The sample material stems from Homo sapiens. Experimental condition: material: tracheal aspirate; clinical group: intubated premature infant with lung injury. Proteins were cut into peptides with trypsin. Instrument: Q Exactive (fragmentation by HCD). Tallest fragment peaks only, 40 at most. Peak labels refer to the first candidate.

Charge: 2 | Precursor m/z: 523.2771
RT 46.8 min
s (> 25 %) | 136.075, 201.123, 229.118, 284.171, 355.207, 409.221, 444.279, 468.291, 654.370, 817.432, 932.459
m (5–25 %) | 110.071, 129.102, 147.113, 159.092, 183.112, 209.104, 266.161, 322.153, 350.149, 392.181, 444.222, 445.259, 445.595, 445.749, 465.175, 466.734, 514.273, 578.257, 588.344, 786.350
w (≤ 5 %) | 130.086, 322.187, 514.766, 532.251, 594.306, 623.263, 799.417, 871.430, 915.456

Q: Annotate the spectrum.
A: 147.113 (y1 +K); 284.171 (y2 +H); 355.207 (y3 +A); 468.291 (y4 +L); 654.370 (y5 +W); 817.432 (y6 +Y); 409.221 (y6++); 932.459 (y7 +D); 466.734 (y7++); 229.118 (b2 +ID); 392.181 (b3 +Y); 578.257 (b4 +W); 129.102 (y1-H2O); 130.086 (y1-NH3); 266.161 (y2-H2O); 201.123 (a2); 514.273 (precursor-H2O++); 514.766 (precursor-NH3++); 209.104 (internal AH); 322.153 (internal YW-CO); 322.187 (internal LAH); 350.149 (internal YW); 465.175 (internal DYW); 110.071 (Imm-H); 136.075 (Imm-Y); 159.092 (Imm-W)

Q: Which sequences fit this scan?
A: IDYWLAHK [0.99]

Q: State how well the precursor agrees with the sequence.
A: Since the calculated m/z is 523.2769, the error works out to +0.4 ppm.

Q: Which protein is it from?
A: Alpha-lactalbumin (LALBA, P00709), residues 120 to 127.

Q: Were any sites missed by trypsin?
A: It has none.

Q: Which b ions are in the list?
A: b2, b3 and b4.